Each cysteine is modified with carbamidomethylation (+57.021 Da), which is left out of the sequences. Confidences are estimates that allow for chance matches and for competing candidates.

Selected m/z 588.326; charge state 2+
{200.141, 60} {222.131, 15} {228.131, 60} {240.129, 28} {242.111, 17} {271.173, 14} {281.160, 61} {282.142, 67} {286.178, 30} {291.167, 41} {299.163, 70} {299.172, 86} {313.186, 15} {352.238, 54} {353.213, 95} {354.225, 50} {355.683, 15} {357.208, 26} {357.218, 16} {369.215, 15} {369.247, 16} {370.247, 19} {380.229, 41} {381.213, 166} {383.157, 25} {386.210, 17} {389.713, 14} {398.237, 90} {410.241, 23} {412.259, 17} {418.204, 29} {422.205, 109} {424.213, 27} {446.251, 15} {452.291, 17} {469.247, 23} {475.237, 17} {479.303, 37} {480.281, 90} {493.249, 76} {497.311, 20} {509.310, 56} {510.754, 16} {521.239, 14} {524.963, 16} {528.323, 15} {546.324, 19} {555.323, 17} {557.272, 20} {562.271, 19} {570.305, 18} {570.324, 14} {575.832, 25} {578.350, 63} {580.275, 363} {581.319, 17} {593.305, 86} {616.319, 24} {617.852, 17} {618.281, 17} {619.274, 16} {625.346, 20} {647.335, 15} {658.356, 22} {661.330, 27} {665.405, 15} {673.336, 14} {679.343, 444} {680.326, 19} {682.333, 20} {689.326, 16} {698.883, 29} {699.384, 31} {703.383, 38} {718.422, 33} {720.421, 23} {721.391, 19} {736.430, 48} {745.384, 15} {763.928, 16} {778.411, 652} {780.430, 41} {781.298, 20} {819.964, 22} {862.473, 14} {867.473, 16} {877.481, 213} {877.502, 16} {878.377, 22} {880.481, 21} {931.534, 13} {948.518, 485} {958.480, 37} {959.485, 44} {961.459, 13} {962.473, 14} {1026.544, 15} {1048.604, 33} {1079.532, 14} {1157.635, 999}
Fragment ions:
| m/z | ion |
|---|---|
| 291.17 | y3 +SGK |
| 422.21 | y4 +M |
| 493.25 | y5 +A |
| 580.28 | y6 +S |
| 679.34 | y7 +V |
| 778.41 | y8 +V |
| 389.71 | y8(2+) |
| 877.48 | y9 +V |
| 948.52 | y10 +A |
| 228.13 | b2 +QV |
| 299.17 | b3 +A |
| 398.24 | b4 +V |
| 497.31 | b5 +V |
| 475.24 | y5-H2O |
| 562.27 | y6-H2O |
| 661.33 | y7-H2O |
| 281.16 | b3-H2O |
| 282.14 | b3-NH3 |
| 380.23 | b4-H2O |
| 381.21 | b4-NH3 |
| 479.30 | b5-H2O |
| 480.28 | b5-NH3 |
| 665.41 | b7-H2O |
| 736.43 | b8-H2O |
| 867.47 | b9-H2O |
| 200.14 | a2 |
| 271.17 | a3 |
| 370.25 | a4 |
| 286.18 | int. VVS |
| 369.25 | int. VAVV |
Candidates:
* QVAVVVSAMSGK, 99%
Modified residues: none
Theoretical neutral mass: 1174.6380 Da
Explained intensity: 55%
Bonds covered: 8 of 11

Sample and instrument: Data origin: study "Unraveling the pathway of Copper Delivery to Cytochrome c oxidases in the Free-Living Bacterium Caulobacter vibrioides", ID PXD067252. Derived from Caulobacter vibrioides NA1000. Peptides were produced with trypsin as the protease. Spectra from timsTOF Pro.